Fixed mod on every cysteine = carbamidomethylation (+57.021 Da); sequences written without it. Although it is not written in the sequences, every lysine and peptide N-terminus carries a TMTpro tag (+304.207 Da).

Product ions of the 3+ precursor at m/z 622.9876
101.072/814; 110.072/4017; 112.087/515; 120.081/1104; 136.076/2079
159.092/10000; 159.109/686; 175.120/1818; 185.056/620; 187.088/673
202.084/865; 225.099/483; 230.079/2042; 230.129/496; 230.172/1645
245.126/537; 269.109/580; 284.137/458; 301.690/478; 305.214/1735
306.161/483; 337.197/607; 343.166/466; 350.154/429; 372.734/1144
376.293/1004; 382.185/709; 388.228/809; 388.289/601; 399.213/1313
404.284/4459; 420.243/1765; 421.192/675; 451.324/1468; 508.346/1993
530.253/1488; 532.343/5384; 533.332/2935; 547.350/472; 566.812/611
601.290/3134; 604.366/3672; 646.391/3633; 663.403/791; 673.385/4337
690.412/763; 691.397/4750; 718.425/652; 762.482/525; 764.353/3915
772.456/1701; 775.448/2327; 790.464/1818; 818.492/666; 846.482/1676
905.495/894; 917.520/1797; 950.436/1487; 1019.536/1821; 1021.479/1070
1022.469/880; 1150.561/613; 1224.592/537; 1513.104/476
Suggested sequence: VQWGAAWYAMHSR (confident)
Modifications: only the fixed ones
Elemental formula: C80[13C]7H124N22[15N]2O20S
Calculated monoisotopic mass: 1865.9320 Da
Bonds covered: 11 of 12
Source protein: Solute carrier family 7 member 14 (Slc7a14, Q8BXR1)
Peak identities:
- 101.07: immonium Q
- 110.07: immonium H
- 112.09: immonium R-NH3
- 136.08: immonium Y
- 159.09: immonium W
- 175.12: y_1
- 225.10: internal HS
- 245.13: y_2-NH3
- 269.11: internal MH
- 305.21: tag ion
- 350.15: internal WY
- 376.29: a_1
- 382.19: y_3-NH3
- 399.21: y_3
- 404.28: b_1
- 421.19: internal AWY
- 530.25: y_4
- 532.34: b_2
- 601.29: y_5
- 718.43: b_3
- 764.35: y_6
- 775.45: b_4
- 818.49: a_5
- 846.48: b_5
- 917.52: b_6
- 950.44: y_7
- 1021.48: y_8

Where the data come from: Species of origin: Mus musculus. The peptides come from proteins digested with trypsin. Spectra from Orbitrap Fusion Lumos.